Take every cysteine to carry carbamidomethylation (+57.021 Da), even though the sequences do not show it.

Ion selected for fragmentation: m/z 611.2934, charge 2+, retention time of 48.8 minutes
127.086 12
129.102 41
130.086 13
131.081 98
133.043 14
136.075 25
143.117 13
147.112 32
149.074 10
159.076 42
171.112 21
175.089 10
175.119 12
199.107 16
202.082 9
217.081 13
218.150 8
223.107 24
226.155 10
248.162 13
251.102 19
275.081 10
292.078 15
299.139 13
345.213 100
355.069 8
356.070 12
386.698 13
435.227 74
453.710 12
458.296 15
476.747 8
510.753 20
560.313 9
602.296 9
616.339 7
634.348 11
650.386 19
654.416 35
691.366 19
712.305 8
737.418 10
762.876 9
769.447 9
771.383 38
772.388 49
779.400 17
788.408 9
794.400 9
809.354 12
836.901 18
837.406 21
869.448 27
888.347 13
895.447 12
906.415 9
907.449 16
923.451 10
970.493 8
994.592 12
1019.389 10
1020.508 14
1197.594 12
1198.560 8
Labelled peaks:
| m/z | ion |
|---|---|
| 129.102 | y1-H2O |
| 130.086 | y1-NH3 |
| 147.112 | y1 |
| 202.082 | b2 |
| 218.150 | y2 |
| 299.139 | b3 |
| 453.710 | y8-NH3²⁺ |
| 510.753 | y9²⁺ |
| 602.296 | parent-H2O²⁺ |
| 794.400 | y7 |
| 906.415 | y8-NH3 |
| 923.451 | y8 |
| 1020.508 | y9 |
Call: SNPENTVFDAK
Estimated probability: 65%
Neutral mass: 1220.572 Da

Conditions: The analysed material came from Cricetulus griseus. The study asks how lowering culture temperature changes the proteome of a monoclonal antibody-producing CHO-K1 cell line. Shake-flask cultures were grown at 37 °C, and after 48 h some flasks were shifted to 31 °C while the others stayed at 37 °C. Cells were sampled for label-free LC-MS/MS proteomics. Sample conditions: strain: CHO-K1 (monoclonal antibody producing); material: cells; medium: SFM-II; treatment: 37 °C (no shift). Digestion protease: trypsin. Run on Orbitrap Eclipse, fragmented with HCD.